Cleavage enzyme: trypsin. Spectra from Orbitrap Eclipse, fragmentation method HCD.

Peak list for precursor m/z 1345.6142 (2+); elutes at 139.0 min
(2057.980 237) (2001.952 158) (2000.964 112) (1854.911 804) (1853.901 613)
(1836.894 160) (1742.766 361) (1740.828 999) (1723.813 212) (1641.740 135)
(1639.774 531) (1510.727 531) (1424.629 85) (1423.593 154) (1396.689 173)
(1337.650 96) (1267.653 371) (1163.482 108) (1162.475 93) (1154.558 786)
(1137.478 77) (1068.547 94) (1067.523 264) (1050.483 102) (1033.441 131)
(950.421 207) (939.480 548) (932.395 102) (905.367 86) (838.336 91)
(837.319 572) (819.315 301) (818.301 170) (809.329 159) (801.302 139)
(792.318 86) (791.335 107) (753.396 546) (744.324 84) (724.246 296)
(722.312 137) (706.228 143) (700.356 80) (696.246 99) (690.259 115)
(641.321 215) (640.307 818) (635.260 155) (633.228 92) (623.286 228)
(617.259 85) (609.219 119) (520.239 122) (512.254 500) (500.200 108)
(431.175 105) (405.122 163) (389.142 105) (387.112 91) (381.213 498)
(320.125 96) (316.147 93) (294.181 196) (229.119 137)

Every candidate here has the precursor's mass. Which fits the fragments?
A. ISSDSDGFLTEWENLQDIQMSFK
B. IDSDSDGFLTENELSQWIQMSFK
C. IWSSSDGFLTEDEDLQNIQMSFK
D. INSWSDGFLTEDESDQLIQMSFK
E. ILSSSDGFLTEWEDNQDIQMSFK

Final answer: B, IDSDSDGFLTENELSQWIQMSFK. b and y ion matches: 6 for A, 24 for B, 5 for C, 5 for D and 5 for E.

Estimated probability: 0.99
Fragment ions: 229.119 is b2, 294.181 is y2, 316.147 is b3, 320.125 is internal DGF, 381.213 is y3, 405.122 is internal DSDS, 431.175 is b4, 500.200 is b5-H2O, 512.254 is y4, 623.286 is y5-NH3, 633.228 is b6, 640.307 is y5, 690.259 is b7, 753.396 is y6, 809.329 is a8, 819.315 is b8-H2O, 837.319 is b8, 932.395 is b9-H2O, 939.480 is y7, 950.421 is b9, 1033.441 is b10-H2O, 1067.523 is y8, 1154.558 is y9, 1162.475 is b11-H2O, 1163.482 is b11-H2O M+1, 1267.653 is y10, 1396.689 is y11, 1423.593 is b13, 1510.727 is y12, 1639.774 is y13, 1723.813 is y14-NH3, 1740.828 is y14, 1836.894 is y15-NH3, 1853.901 is y15, 1854.911 is y15 M+1, 2000.964 is y16, 2001.952 is y16 M+1, 2057.980 is y17